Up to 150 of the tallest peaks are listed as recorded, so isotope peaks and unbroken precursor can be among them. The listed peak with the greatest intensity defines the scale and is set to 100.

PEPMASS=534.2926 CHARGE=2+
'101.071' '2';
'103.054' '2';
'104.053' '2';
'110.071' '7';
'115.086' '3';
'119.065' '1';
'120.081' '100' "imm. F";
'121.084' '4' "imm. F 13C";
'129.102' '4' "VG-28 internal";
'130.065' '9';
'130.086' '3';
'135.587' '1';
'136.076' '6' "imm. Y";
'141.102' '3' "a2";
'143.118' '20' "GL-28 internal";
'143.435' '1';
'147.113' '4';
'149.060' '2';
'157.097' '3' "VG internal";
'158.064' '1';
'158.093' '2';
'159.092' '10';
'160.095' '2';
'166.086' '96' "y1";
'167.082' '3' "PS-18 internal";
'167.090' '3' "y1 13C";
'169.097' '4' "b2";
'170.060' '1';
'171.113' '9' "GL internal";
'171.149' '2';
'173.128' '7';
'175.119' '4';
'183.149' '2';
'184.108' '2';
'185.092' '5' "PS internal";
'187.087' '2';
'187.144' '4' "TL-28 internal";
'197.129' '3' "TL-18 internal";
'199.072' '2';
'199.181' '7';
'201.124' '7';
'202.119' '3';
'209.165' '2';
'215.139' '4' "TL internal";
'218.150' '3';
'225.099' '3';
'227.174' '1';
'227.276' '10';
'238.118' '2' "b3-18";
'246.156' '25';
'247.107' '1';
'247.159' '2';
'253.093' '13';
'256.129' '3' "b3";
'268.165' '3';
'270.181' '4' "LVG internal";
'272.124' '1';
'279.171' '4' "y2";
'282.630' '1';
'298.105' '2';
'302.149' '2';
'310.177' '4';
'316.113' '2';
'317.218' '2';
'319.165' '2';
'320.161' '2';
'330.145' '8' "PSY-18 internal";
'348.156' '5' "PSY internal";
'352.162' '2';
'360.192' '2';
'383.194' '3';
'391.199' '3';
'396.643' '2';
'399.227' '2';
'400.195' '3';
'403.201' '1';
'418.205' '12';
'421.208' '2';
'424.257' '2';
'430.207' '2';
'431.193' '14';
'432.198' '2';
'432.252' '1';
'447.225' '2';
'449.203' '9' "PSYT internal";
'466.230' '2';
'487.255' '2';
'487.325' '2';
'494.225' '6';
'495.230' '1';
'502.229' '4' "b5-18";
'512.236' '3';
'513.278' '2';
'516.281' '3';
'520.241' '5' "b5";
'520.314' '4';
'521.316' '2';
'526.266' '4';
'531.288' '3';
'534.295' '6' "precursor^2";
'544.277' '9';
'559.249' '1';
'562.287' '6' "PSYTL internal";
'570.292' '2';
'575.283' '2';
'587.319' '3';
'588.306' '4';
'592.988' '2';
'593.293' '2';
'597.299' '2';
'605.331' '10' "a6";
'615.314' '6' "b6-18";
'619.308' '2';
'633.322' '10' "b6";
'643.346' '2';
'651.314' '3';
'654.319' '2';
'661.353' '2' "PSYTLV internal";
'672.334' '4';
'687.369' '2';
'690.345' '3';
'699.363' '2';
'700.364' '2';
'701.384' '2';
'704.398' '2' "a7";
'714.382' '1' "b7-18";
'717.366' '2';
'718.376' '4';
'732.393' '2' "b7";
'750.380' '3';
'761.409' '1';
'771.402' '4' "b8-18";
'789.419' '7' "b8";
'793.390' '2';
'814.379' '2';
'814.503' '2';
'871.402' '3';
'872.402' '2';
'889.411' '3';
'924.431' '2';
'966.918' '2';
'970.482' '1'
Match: APSYTLVGLF, 99%
Modified residues: none; Calculated monoisotopic mass: 1066.5699 Da; Error: +0.7 ppm; Share of listed intensity explained: 53%; Bonds covered: 7 of 9; Observed mass: 1066.571 Da

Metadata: The peptides result from digestion with trypsin. Fragment ions were generated by HCD.